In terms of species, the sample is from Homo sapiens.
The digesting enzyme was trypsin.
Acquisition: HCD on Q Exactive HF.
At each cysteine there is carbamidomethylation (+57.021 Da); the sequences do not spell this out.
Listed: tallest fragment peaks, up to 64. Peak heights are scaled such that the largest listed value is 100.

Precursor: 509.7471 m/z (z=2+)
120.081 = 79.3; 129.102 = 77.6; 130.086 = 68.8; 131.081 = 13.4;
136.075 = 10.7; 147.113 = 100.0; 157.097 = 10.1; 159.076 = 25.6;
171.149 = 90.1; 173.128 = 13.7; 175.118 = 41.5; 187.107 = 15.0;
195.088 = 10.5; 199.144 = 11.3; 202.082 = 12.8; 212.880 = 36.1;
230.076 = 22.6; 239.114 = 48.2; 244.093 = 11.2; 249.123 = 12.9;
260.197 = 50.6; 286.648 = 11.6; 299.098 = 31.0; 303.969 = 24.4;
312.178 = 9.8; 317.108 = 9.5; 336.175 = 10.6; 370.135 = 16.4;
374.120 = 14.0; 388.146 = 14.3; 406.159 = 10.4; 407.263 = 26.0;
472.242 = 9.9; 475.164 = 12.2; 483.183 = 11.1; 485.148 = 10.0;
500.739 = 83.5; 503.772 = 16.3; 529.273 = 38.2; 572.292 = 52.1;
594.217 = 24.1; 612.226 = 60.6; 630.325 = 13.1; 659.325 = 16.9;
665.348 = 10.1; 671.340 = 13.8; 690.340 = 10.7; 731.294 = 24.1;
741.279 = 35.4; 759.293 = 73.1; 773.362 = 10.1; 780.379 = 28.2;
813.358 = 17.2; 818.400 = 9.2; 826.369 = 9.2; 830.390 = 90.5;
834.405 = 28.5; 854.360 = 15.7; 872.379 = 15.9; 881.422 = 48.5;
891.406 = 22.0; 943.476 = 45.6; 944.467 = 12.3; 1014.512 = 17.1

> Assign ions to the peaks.
147.11 y1
500.74 parent-H2O^2+
120.08 immonium F
129.10 y1-H2O
759.29 b6
130.09 y1-NH3
612.23 b5
260.20 y2
881.42 y7
239.11 b2
741.28 b6-H2O
780.38 y6
407.26 y3
731.29 a6
594.22 b5-H2O
872.38 b7
854.36 b7-H2O
374.12 internal DEE
475.16 internal TDEE
483.18 b4
406.16 internal EEF
665.35 y5

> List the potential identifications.
HTDEEFLK, probability 99%